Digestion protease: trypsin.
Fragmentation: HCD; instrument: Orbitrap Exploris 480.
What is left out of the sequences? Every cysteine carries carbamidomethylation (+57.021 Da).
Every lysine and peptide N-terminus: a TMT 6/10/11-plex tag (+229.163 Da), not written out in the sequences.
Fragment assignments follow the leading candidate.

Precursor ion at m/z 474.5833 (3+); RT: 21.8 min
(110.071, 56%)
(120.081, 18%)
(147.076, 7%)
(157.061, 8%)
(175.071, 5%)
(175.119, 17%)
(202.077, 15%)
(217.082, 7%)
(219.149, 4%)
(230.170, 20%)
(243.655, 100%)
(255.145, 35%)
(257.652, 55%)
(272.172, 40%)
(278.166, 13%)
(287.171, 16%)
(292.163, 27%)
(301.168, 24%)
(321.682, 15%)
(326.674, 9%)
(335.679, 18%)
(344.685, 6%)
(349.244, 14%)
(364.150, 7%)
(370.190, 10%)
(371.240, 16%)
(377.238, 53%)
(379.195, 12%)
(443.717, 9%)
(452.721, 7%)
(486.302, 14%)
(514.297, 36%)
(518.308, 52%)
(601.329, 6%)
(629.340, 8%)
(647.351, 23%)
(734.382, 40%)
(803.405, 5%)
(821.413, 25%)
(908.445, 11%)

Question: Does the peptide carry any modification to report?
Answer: No modification to report.

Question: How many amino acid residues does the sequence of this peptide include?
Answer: The peptide has 10 residues.

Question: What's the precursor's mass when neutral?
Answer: The calculation (m/z − 1.00728) × 3 returns 1420.728 Da.

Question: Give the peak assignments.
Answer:
m/z 175.119: y1
m/z 272.172: y2
m/z 371.240: y3
m/z 518.308: y4
m/z 647.351: y5
m/z 734.382: y6
m/z 821.413: y7
m/z 908.445: y8
m/z 377.238: b1
m/z 514.297: b2
m/z 257.652: b2(2+)
m/z 601.329: b3
m/z 301.168: b3(2+)
m/z 344.685: b4(2+)
m/z 452.721: b6(2+)
m/z 255.145: y2-NH3
m/z 629.340: y5-H2O
m/z 803.405: y7-H2O
m/z 292.163: b3-H2O(2+)
m/z 335.679: b4-H2O(2+)
m/z 379.195: b5-H2O(2+)
m/z 443.717: b6-H2O(2+)
m/z 349.244: a1
m/z 486.302: a2
m/z 147.076: internal SS-CO
m/z 157.061: internal SS-H2O
m/z 175.071: internal SS
m/z 217.082: internal SE
m/z 364.150: internal SEF
m/z 110.071: immonium H
m/z 120.081: immonium F
m/z 230.170: cleaved tag

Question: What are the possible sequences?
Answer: FHSSSEFVPR
Probability correct: 99%

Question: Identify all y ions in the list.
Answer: y1, y2, y3, y4, y5, y6, y7 and y8.